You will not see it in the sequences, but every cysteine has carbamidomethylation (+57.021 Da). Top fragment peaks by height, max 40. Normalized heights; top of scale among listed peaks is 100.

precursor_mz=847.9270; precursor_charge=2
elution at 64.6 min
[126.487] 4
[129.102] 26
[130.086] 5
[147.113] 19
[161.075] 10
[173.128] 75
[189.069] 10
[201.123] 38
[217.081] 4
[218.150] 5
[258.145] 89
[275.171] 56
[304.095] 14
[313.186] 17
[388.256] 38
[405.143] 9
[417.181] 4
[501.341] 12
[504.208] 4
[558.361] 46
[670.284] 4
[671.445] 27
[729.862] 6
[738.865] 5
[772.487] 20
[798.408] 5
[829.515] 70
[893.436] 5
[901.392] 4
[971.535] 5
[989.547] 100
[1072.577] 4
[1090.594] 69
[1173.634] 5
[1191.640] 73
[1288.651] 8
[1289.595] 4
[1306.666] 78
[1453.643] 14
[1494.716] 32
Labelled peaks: 147.11 (y1); 218.15 (y2); 275.17 (y3); 388.26 (y4); 501.34 (y5); 558.36 (y6); 671.45 (y7); 772.49 (y8); 829.52 (y9); 989.55 (y10); 1090.59 (y11); 1191.64 (y12); 1306.67 (y13); 1494.72 (y15); 201.12 (b2); 258.15 (b3); 504.21 (b5); 129.10 (y1-H2O); 130.09 (y1-NH3); 971.54 (y10-H2O); 1072.58 (y11-H2O); 1173.63 (y12-H2O); 1288.65 (y13-H2O); 738.87 (y15-H2O(2+)); 1289.60 (b13-H2O); 173.13 (a2); 161.08 (int GM-CO); 189.07 (int GM); 217.08 (int DT); 304.10 (int GMD); 405.14 (int GMDT); 417.18 (int LGMD)
Top hit: SLGMDTTCGTLGLIGAK (confidence 0.99)
Modified residues: only the fixed ones
Theoretical neutral mass: 1693.8379 Da
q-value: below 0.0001
Neutral mass: 1693.839 Da
Specificity: one end was not made by the enzyme

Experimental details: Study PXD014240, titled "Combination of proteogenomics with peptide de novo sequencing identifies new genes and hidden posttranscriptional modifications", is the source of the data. Biological source: Sordaria macrospora. Experimental condition: strain: R19027 (wild type); genotype: wild type; genome: PRJNA391581; material: mycelium; time: 7 days; medium: BMM liquid medium; method: trypsin digestion, pH 8. The digest was prepared with trypsin.